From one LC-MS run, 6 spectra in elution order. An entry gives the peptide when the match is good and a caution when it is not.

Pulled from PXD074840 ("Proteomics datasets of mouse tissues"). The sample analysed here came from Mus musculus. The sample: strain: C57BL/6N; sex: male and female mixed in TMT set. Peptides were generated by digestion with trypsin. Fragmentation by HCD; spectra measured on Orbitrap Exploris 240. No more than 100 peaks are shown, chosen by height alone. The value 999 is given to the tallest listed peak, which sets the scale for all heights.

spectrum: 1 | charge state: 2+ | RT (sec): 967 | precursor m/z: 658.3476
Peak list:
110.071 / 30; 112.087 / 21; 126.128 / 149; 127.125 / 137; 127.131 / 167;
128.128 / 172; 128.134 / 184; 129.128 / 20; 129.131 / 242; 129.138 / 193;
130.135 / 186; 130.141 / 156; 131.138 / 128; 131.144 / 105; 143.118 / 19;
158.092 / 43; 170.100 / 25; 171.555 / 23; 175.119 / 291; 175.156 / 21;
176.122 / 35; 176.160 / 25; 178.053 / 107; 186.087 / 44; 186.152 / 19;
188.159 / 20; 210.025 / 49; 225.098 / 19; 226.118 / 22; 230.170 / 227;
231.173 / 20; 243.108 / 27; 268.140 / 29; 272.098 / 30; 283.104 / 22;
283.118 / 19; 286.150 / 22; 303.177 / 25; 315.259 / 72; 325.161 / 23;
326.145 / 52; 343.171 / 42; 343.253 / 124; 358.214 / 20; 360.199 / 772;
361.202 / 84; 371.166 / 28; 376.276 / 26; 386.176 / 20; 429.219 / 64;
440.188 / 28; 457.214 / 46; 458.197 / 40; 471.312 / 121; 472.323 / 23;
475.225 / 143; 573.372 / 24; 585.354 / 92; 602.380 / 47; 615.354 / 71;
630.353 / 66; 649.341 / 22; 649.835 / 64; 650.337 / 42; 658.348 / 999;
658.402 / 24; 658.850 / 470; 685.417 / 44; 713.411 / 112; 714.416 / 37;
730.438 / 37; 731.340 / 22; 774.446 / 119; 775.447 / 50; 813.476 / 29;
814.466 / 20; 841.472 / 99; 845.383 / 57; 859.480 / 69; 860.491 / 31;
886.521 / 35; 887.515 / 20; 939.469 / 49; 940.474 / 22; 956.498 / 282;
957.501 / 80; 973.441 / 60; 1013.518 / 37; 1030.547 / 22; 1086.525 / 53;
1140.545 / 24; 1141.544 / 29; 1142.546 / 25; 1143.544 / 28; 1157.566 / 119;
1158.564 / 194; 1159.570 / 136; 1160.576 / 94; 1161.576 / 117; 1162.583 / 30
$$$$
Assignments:
112.087: imm R-NH3
126.128: tag reporter
127.125: tag reporter
127.131: tag reporter
128.128: tag reporter
128.134: tag reporter
129.128: tag reporter
129.131: tag reporter
129.138: tag reporter
130.135: tag reporter
130.141: tag reporter
131.138: tag reporter
131.144: tag reporter
158.092: y1-NH3
175.119: y1
176.122: y1+i
186.087: internal GQ
230.170: cleaved tag
231.173: cleaved tag+i
243.108: internal QN
286.150: y2-NH3
303.177: y2
315.259: a1
343.171: y3-NH3
343.253: b1
360.199: y3
361.202: y3+i
371.166: internal QNQ
457.214: y4-H2O
458.197: y4-NH3
471.312: b2
475.225: y4
585.354: b3
649.341: prec-H2O(2+)
649.835: prec-NH3(2+)
650.337: prec-NH3(2+)+i
658.348: prec(2+)
658.850: prec(2+)+i
685.417: a4
713.411: b4
714.416: b4+i
731.340: y6
813.476: a5
841.472: b5
845.383: y7
939.469: b6-NH3
940.474: b6-NH3+i
956.498: b6
957.501: b6+i
973.441: y8
1013.518: b7
Putative IDs:
1. [+229.1629]-LQNQQN[+0.9840]GQR (0.99)
Calculated mass: 1314.6843 Da
Bond coverage: 8 of 8
Species: Mus musculus
Observed mass: 1314.681 Da
Stretches of unproven order: none

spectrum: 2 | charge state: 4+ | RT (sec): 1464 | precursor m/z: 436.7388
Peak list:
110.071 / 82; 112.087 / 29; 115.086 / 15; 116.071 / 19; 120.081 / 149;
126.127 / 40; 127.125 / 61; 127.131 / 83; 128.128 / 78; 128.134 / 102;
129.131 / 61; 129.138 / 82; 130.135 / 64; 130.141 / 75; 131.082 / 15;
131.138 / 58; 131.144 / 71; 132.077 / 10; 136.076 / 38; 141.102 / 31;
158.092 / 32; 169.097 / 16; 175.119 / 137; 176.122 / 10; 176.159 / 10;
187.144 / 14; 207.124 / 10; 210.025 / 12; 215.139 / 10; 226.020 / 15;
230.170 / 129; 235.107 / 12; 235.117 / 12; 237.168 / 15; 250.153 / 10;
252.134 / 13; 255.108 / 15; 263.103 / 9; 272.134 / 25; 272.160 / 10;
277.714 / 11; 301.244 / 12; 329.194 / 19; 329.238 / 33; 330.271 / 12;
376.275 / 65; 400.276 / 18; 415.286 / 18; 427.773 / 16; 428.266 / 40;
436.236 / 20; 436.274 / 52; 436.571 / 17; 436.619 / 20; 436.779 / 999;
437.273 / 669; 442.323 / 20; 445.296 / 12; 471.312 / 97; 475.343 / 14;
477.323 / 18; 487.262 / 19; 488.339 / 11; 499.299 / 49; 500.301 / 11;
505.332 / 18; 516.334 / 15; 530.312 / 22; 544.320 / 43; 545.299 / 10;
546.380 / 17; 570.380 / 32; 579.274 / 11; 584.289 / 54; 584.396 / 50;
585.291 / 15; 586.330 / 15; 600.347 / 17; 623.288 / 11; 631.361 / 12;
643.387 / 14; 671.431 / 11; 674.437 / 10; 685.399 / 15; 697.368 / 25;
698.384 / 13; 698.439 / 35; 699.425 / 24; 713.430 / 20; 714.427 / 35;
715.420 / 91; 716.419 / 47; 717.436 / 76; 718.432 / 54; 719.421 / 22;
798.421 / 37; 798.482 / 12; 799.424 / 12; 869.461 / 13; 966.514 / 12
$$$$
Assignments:
110.071: imm H
112.087: imm R-NH3
120.081: imm F
126.127: tag reporter
127.125: tag reporter
127.131: tag reporter
128.128: tag reporter
128.134: tag reporter
129.131: tag reporter
129.138: tag reporter
130.135: tag reporter
130.141: tag reporter
131.138: tag reporter
131.144: tag reporter
158.092: y1-NH3
175.119: y1
176.122: y1+i
230.170: cleaved tag
235.107: a2
263.103: b2
272.160: internal TLG
516.334: internal GK[+229.1629]T
530.312: internal DGK[+229.1629]
584.289: y5
585.291: y5+i
631.361: internal DGK[+229.1629]T
697.368: y6
798.421: y7
799.424: y7+i
869.461: y8
966.514: y9
Putative IDs:
1. FDGK[+229.1629]TPATLGHNTR (0.99)
Calculated mass: 1742.9267 Da
Bond coverage: 7 of 13
Observed mass: 1742.926 Da
Stretches of unproven order: F1-D2, G3-T5, G10-T13

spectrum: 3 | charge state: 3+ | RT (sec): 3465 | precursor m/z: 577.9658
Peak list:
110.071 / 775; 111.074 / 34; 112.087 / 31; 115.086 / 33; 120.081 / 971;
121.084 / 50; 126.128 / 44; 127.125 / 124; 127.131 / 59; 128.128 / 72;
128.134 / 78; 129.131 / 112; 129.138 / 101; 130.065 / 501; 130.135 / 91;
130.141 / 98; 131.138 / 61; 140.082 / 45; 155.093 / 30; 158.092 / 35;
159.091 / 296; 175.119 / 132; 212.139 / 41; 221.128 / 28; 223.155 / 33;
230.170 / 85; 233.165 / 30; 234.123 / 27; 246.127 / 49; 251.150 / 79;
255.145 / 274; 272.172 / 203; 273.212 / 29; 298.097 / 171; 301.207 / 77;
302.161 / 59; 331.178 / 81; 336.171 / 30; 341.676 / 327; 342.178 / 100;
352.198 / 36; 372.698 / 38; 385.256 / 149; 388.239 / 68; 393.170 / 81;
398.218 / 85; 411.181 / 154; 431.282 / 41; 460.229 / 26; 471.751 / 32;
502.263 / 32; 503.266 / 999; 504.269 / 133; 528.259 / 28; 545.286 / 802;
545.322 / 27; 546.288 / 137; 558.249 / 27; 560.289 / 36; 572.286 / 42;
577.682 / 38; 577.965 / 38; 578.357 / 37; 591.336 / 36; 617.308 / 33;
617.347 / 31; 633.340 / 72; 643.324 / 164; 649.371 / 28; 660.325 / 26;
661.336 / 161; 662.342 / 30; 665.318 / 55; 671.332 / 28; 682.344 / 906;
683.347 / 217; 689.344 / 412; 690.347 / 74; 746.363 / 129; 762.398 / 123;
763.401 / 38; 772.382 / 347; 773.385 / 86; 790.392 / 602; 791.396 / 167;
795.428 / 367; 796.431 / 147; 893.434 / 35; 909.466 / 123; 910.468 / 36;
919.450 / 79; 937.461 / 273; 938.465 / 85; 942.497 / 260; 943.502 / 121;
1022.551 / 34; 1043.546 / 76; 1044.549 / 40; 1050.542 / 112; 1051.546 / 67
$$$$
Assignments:
110.071: imm H
111.074: imm H+i
112.087: imm R-NH3
120.081: imm F
121.084: imm F+i
126.128: tag reporter
127.125: tag reporter
127.131: tag reporter
128.128: tag reporter
128.134: tag reporter
129.131: tag reporter
129.138: tag reporter
130.135: tag reporter
130.141: tag reporter
131.138: tag reporter
158.092: y1-NH3
159.091: imm W
175.119: y1
223.155: internal LH-CO
230.170: cleaved tag
251.150: internal LH
255.145: y2-NH3
272.172: y2
273.212: a1
298.097: internal HC[+57.0215]
301.207: b1
341.676: y5(2+)
342.178: y5(2+)+i
385.256: y3
388.239: b2
398.218: y6(2+)
411.181: internal LHC[+57.0215]
471.751: y7(2+)
503.266: b3
504.269: b3+i
528.259: y4-NH3
545.286: y4
546.288: y4+i
558.249: internal FLHC[+57.0215]
572.286: prec-NH3(3+)
577.965: prec(3+)
665.318: y5-NH3
671.332: b4-H2O
682.344: y5
683.347: y5+i
689.344: b4
690.347: b4+i
762.398: a5
763.401: a5+i
772.382: b5-H2O
773.385: b5-H2O+i
790.392: b5
791.396: b5+i
795.428: y6
796.431: y6+i
909.466: a6
910.468: a6+i
919.450: b6-H2O
937.461: b6
938.465: b6+i
942.497: y7
943.502: y7+i
1022.551: a7
1043.546: y8
1044.549: y8+i
1050.542: b7
1051.546: b7+i
Putative IDs:
1. [+229.1629]-ASDWTFLHC[+57.0215]LPR (0.99)
Calculated mass: 1730.8766 Da
Bond coverage: 11 of 11
Species: Mus musculus
Observed mass: 1730.876 Da
Cleavage: one end was not made by the enzyme
Stretches of unproven order: none

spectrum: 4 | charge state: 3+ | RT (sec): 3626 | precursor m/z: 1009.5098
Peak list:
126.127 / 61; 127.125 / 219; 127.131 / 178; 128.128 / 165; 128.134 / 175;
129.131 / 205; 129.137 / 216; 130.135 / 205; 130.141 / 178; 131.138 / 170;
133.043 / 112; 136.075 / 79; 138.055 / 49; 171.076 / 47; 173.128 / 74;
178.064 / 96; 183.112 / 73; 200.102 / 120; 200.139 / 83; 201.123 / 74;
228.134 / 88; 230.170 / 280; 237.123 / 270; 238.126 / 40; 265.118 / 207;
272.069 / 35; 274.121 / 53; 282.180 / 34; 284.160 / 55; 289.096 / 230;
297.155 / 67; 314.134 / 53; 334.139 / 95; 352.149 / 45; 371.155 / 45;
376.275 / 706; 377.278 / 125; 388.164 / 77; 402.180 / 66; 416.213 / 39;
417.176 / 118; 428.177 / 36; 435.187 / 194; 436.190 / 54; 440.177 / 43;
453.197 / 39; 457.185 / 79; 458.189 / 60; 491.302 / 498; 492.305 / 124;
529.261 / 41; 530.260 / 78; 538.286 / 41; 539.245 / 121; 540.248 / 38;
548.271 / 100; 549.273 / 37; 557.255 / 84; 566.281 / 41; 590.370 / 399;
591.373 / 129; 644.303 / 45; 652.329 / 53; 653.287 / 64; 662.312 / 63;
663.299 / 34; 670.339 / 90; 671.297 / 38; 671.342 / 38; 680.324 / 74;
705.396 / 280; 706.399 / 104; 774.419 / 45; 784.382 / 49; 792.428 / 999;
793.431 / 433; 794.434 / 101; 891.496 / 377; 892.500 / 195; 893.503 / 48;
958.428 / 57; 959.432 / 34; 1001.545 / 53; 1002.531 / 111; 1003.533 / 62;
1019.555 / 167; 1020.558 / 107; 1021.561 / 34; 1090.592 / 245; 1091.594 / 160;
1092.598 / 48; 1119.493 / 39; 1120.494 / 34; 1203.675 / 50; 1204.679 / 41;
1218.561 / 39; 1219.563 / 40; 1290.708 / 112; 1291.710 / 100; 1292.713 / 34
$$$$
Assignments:
126.127: tag reporter
127.125: tag reporter
127.131: tag reporter
128.128: tag reporter
128.134: tag reporter
129.131: tag reporter
129.137: tag reporter
130.135: tag reporter
130.141: tag reporter
131.138: tag reporter
133.043: imm C(cam)
136.075: imm Y
173.128: internal SL-CO
183.112: internal SL-H2O
200.102: internal AQ
200.139: internal IN-CO
201.123: internal SL
228.134: internal IN
230.170: cleaved tag
237.123: a2
238.126: a2+i
265.118: b2
274.121: internal IC[+57.0215]
289.096: internal C[+57.0215]Q
314.134: internal PTD
334.139: b3-H2O
352.149: b3
371.155: internal PTDG
376.275: y1
377.278: y1+i
388.164: internal C[+57.0215]QV
402.180: internal IC[+57.0215]Q
416.213: internal STIN
428.177: internal NPTD
435.187: b4-H2O
436.190: b4-H2O+i
453.197: b4
458.189: internal PTDGS
491.302: y2
492.305: y2+i
538.286: a5
548.271: b5-H2O
549.273: b5-H2O+i
557.255: internal PTDGSV
566.281: b5
590.370: y3
591.373: y3+i
652.329: a6
662.312: b6-H2O
663.299: b6-NH3
680.324: b6
705.396: y4
706.399: y4+i
774.419: y5-H2O
792.428: y5
793.431: y5+i
794.434: y5+2i
891.496: y6
892.500: y6+i
893.503: y6+2i
1001.545: y7-H2O
1002.531: y7-NH3
1003.533: y7-NH3+i
1019.555: y7
1020.558: y7+i
1021.561: y7+2i
1090.592: y8
1091.594: y8+i
1092.598: y8+2i
1119.493: b11-H2O
1120.494: b11-H2O+i
1203.675: y9
1204.679: y9+i
1218.561: b12-H2O
1219.563: b12-H2O+i
1290.708: y10
1291.710: y10+i
1292.713: y10+2i
Putative IDs:
1. TYSTINPTDGSVIC[+57.0215]QVSLAQVSDVDK[+229.1629] (0.99)
Calculated mass: 3025.5117 Da
Bond coverage: 15 of 25
Species: Mus musculus
Observed mass: 3025.508 Da
Stretches of unproven order: T1-Y2, P7-V16

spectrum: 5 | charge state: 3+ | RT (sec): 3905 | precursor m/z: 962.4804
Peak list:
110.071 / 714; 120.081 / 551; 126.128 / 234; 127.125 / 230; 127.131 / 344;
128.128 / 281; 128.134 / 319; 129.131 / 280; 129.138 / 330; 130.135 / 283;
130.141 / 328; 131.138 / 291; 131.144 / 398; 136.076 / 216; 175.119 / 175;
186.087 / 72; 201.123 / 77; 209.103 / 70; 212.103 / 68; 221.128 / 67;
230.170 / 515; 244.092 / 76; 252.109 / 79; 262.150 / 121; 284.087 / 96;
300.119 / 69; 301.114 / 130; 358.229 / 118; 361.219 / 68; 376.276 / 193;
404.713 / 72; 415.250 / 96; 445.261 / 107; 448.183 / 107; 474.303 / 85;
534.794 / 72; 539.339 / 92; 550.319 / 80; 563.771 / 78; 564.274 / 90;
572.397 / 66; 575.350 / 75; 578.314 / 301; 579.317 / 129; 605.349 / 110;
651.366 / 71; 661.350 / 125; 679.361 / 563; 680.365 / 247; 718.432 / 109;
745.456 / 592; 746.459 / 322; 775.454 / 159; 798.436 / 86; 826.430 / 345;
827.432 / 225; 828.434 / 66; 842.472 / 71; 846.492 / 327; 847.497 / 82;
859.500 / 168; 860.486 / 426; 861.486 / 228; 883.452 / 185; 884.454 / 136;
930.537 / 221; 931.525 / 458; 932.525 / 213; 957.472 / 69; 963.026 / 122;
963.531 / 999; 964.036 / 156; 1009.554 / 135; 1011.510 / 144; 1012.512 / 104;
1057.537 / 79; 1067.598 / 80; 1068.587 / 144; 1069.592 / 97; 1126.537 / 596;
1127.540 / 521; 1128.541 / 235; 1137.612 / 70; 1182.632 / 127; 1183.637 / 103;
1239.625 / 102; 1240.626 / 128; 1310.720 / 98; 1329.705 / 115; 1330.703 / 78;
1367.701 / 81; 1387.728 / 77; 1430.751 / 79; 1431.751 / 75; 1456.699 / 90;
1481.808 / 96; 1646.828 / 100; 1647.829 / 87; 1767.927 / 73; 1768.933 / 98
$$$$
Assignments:
110.071: imm H
120.081: imm F
126.128: tag reporter
127.125: tag reporter
127.131: tag reporter
128.128: tag reporter
128.134: tag reporter
129.131: tag reporter
129.138: tag reporter
130.135: tag reporter
130.141: tag reporter
131.138: tag reporter
131.144: tag reporter
136.076: imm Y
175.119: y1
186.087: internal GQ
201.123: internal IS
209.103: internal HA
230.170: cleaved tag
244.092: internal QD
252.109: internal NH
262.150: y2
301.114: internal GQD
358.229: b2
361.219: y3
415.250: b3
448.183: internal FGQD
474.303: y4
534.794: y10(2+)
550.319: a4
575.350: y5
578.314: b4
579.317: b4+i
651.366: a5
661.350: b5-H2O
679.361: b5
680.365: b5+i
745.456: y7
746.459: y7+i
798.436: a6
826.430: b6
827.432: b6+i
828.434: b6+2i
842.472: y8-H2O
860.486: y8
861.486: y8+i
883.452: b7
884.454: b7+i
931.525: y9
932.525: y9+i
1011.510: b8
1012.512: b8+i
1068.587: y10
1069.592: y10+i
1126.537: b9
1127.540: b9+i
1128.541: b9+2i
1182.632: y11
1183.637: y11+i
1239.625: b10
1240.626: b10+i
1430.751: y13
1431.751: y13+i
Putative IDs:
1. [+229.1629]-GAGYTFGQDISETFNHAN[+0.9840]GLTLVSR (0.55)
2. [+229.1629]-GAGYTFGQDISETFN[+0.9840]HANGLTLVSR (0.40)
Observed mass: 2884.419 Da

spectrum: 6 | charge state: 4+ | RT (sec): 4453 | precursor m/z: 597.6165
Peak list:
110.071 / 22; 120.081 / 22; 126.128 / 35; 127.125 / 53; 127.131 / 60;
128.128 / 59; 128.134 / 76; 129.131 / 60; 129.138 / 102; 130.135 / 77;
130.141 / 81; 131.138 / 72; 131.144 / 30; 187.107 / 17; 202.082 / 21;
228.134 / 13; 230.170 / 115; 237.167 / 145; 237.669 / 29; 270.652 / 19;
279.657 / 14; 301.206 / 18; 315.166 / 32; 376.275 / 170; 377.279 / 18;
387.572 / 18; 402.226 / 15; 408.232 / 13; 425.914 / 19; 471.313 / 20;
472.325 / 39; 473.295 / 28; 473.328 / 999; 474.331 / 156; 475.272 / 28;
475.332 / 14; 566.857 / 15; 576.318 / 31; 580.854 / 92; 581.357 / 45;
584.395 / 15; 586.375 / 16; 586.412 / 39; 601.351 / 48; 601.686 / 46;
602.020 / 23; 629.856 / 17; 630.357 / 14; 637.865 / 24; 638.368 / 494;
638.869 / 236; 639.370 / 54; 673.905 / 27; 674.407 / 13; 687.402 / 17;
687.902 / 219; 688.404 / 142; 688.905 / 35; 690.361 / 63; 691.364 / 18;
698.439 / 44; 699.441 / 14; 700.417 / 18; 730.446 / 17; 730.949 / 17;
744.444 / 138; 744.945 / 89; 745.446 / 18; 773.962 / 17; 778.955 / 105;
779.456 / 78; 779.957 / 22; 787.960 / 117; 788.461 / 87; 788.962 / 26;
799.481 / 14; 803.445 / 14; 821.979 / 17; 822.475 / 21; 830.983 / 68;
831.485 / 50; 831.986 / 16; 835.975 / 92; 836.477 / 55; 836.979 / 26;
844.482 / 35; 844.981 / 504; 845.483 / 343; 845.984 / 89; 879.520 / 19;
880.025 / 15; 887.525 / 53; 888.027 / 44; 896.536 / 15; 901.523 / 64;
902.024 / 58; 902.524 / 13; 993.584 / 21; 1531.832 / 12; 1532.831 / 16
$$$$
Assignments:
126.128: tag reporter
127.125: tag reporter
127.131: tag reporter
128.128: tag reporter
128.134: tag reporter
129.131: tag reporter
129.138: tag reporter
130.135: tag reporter
130.141: tag reporter
131.138: tag reporter
131.144: tag reporter
202.082: internal SN
228.134: internal NL
230.170: cleaved tag
237.167: y2(2+)
237.669: y2(2+)+i
301.206: b1
315.166: internal LSN
376.275: y1
377.279: y1+i
473.295: internal K[+229.1629]D
473.328: y2
474.331: y2+i
475.272: b3
475.332: y2+2i
576.318: b4
580.854: b7(2+)
581.357: b7(2+)+i
586.375: internal LK[+229.1629]D
586.412: y3
629.856: b8-NH3(2+)
630.357: b8-NH3(2+)+i
638.368: b8(2+)
638.869: b8(2+)+i
639.370: b8(2+)+2i
687.902: b9(2+)
688.404: b9(2+)+i
688.905: b9(2+)+2i
690.361: b5
691.364: b5+i
700.417: internal NLK[+229.1629]D
744.444: b10(2+)
744.945: b10(2+)+i
745.446: b10(2+)+2i
778.955: b11-H2O(2+)
779.456: b11-H2O(2+)+i
779.957: b11-H2O(2+)+2i
787.960: b11(2+)
788.461: b11(2+)+i
788.962: b11(2+)+2i
803.445: b6
835.975: b12-H2O(2+)
836.477: b12-H2O(2+)+i
836.979: b12-H2O(2+)+2i
844.981: b12(2+)
845.483: b12(2+)+i
845.984: b12(2+)+2i
901.523: b13(2+)
902.024: b13(2+)+i
902.524: b13(2+)+2i
Putative IDs:
1. [+229.1629]-ASSTNLK[+229.1629]DVLSNLIPK[+229.1629] (0.99)
Calculated mass: 2386.4404 Da
Bond coverage: 14 of 15
Species: Mus musculus
Observed mass: 2386.437 Da
Cleavage: one end was not made by the enzyme
Stretches of unproven order: none